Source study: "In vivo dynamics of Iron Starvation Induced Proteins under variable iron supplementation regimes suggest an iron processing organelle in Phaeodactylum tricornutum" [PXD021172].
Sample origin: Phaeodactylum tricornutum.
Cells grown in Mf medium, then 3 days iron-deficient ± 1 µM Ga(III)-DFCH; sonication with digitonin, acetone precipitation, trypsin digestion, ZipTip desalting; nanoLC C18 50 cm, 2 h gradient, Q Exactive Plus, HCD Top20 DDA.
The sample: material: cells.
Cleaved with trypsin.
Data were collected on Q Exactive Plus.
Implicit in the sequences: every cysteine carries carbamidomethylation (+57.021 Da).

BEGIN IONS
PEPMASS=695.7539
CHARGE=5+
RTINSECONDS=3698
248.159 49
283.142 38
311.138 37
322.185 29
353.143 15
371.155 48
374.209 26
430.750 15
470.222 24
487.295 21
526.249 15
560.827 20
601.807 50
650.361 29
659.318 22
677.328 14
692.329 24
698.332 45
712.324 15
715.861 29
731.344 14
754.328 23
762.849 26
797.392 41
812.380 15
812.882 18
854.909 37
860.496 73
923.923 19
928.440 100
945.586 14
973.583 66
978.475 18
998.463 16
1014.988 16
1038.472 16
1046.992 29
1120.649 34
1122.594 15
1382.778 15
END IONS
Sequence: EGPRPLPLLFYVPGTDVVTAEGEHM[+15.9949]VKYDTK
Match confidence: 0.90
Theoretical neutral mass: 3473.7541 Da
Precursor error: -6.0 ppm
Cleavages seen: 12 of 30
Protein: ATP-dependent RNA helicase (PHATRDRAFT_43245, B7FR43)
Location: 441-471
Species: Phaeodactylum tricornutum
Order taken from the database: E1-L6, Y11-V12, G14-V17, A20-K27, Y28-D29, T30-K31
Fragment annotation: b8 860.50, b9 973.58, y2 248.16, internal PGTD 371.16, y19^3+ 698.33, internal FY-CO 283.14, internal FY 311.14, b10 1120.65, b6 650.36, y19^2+ 1046.99, y13^2+ 762.85, b7^2+ 374.21, internal PGTDV 470.22, y13-NH3^2+ 754.33, b9^2+ 487.30, b10^2+ 560.83, y14^2+ iso1 812.88, y19-CH4SO^2+ 1014.99, y19-NH3^2+ 1038.47, y18^2+ 998.46, b8^2+ 430.75, y14^2+ 812.38, b12 1382.78, y12^2+ 712.32, y4 526.25, a9 945.59